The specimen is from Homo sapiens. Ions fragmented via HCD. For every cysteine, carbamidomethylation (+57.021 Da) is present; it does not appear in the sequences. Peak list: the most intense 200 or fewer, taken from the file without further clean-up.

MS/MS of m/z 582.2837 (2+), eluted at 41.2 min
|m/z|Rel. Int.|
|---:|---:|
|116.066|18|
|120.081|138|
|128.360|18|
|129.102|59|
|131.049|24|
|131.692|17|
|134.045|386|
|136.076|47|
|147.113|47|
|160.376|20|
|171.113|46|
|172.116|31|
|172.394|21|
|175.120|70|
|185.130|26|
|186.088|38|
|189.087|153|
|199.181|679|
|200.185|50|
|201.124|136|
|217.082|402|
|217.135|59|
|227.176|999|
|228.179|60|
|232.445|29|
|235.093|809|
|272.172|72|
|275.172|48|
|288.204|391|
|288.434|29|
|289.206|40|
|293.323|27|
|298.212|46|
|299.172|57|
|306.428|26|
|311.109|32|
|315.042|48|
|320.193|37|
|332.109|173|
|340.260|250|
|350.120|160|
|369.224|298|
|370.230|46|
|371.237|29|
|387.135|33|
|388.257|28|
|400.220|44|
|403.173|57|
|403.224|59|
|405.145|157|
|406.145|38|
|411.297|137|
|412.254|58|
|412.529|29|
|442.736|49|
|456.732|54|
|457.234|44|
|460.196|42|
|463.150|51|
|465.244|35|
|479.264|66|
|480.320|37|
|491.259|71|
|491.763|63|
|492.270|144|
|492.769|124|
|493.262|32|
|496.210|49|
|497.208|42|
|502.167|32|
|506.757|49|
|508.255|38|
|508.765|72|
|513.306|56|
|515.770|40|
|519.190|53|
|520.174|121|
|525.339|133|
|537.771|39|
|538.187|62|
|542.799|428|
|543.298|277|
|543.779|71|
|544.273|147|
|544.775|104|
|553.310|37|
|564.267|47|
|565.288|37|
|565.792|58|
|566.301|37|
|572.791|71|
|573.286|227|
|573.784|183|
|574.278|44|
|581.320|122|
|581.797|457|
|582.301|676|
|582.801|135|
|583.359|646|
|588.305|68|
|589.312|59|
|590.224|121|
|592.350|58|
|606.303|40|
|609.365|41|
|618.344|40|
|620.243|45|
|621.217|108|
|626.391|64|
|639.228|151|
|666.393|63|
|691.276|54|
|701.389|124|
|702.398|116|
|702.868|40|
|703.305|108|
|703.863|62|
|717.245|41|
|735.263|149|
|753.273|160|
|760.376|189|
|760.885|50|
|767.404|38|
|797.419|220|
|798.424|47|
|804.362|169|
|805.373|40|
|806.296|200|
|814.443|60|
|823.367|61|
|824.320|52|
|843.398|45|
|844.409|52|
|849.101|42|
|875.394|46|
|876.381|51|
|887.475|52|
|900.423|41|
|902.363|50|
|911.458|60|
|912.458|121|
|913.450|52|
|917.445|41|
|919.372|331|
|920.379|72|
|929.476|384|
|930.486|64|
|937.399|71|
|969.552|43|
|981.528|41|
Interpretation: ILIANTGMDTD
Certainty: very strong
Other contenders: nothing close
Modified residues: none | Elemental formula: C48H82N12O19S | Share of listed intensity explained: 43% | Backbone bonds with an ion: 8 of 10 | Protein: T-complex protein 1 subunit beta (CCT2, P78371)
Fragment annotation:
- y1+, 134.045
- internal IA, 185.130
- internal AN, 186.088
- a2+, 199.181
- a2+ isotope, 200.185
- y2-H2O+, 217.082
- b2+, 227.176
- b2+ isotope, 228.179
- y2+, 235.093
- internal LIA, 298.212
- internal IAN, 299.172
- y3-H2O+, 332.109
- b3+, 340.260
- y3+, 350.120
- internal IANT, 400.220
- internal TGMD, 405.145
- internal TGMD isotope, 406.145
- b4+, 411.297
- internal LIAN, 412.254
- y4-H2O+, 463.150
- y5-H2O+, 520.174
- b5+, 525.339
- y5+, 538.187
- precursor-H2O++, 573.286
- precursor-H2O++ isotope, 573.784
- b6-NH3+, 609.365
- y6-H2O+, 621.217
- b6+, 626.391
- y6+, 639.228
- y7-H2O+, 735.263
- y7+, 753.273
- b8-NH3+, 797.419
- b8-NH3+ isotope, 798.424
- y8-H2O+, 806.296
- b8+, 814.443
- b9-NH3+, 912.458
- b9+, 929.476
- b9+ isotope, 930.486
- y9+, 937.399